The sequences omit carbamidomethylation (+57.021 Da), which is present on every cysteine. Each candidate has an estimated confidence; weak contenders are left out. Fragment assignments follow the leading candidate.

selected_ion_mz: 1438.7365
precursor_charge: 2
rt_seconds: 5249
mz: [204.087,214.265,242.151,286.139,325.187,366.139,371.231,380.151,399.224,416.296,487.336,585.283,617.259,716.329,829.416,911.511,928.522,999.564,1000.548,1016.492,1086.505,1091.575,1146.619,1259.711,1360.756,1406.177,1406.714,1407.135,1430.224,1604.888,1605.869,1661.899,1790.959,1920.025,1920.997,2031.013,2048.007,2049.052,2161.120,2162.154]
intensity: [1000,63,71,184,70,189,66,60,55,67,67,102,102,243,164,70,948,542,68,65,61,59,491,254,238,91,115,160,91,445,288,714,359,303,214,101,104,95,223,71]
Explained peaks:
| m/z | ion |
|---|---|
| 416.296 | y3 |
| 487.336 | y4 |
| 928.522 | y8 |
| 999.564 | y9 |
| 1146.619 | y10 |
| 1259.711 | y11 |
| 1360.756 | y12 |
| 1604.888 | y14 |
| 1661.899 | y15 |
| 1790.959 | y16 |
| 2048.007 | y18 |
| 2161.120 | y19 |
| 286.139 | b3 |
| 399.224 | b4 |
| 585.283 | b6 |
| 716.329 | b7 |
| 829.416 | b8 |
| 1086.505 | b10 |
| 911.511 | y8-NH3 |
| 2031.013 | y18-NH3 |
| 371.231 | a4 |
| 1430.224 | precursor-NH3^2 |
| 242.151 | internal-LQ |
Best candidate: VADIADMLQEEGPFTLFAPTNEALKR
How sure: 99%
PTMs: none; Chemical formula: C128H202N32O41S; Monoisotopic mass: 2875.4426 Da; Precursor error: +5.5 ppm; Protein's organism: Dreissena polymorpha; Observed mass: 2875.458 Da

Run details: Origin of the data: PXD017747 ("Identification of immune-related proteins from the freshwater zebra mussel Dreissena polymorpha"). Origin (species): Dreissena polymorpha. The protease here was trypsin. Instrument: Q Exactive HF.